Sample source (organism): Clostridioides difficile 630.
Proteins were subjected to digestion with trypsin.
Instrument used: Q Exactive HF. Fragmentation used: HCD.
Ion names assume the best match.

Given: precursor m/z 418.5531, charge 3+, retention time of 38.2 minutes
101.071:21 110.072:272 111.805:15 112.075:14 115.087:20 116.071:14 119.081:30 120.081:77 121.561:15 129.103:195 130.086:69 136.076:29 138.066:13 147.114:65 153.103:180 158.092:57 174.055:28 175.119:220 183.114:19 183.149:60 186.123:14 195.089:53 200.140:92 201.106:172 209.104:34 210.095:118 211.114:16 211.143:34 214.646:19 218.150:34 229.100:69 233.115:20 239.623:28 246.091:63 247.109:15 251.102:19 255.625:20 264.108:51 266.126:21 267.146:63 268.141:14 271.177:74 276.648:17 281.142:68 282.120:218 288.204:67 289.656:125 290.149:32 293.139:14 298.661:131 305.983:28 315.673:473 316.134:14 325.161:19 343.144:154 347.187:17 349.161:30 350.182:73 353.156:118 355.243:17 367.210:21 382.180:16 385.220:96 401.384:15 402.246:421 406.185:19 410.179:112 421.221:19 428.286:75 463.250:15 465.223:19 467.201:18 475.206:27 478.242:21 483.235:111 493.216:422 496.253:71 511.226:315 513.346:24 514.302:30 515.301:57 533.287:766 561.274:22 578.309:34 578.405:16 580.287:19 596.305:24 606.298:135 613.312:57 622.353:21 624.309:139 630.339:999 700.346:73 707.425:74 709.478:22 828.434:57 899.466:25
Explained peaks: [(630.339, "y5"), (533.287, "y4"), (315.673, "y5^2"), (493.216, "b6-H2O"), (402.246, "y3"), (511.226, "b6"), (110.072, "immonium H"), (175.119, "y1"), (282.120, "b3"), (201.106, "PM-CO internal"), (343.144, "PMN internal"), (624.309, "b7"), (606.298, "b7-H2O"), (353.156, "b4"), (410.179, "b5"), (483.235, "a6"), (385.220, "y3-NH3"), (271.177, "y2-NH3"), (229.100, "PM internal"), (288.204, "y2"), (246.091, "MN internal"), (267.146, "y4^2"), (183.149, "LP-CO internal"), (613.312, "y5-NH3"), (158.092, "y1-NH3"), (195.089, "GH internal"), (264.108, "b3-H2O"), (209.104, "HA internal"), (211.143, "LP internal"), (266.126, "GHA internal"), (325.161, "a4"), (382.180, "a5"), (247.109, "b6-H2O^2")]
Candidate: SGHAGTLPMNIR - 99%
Mods: none | Molecular formula: C52H88N18O16S | Matched intensity: 70% | Source protein: N-carbamoyl-L-amino acid hydrolase (CD630_20270, Q187Z4) | Protein positions: 220-231 | Species: Clostridioides difficile | Order taken from the database: S1-H3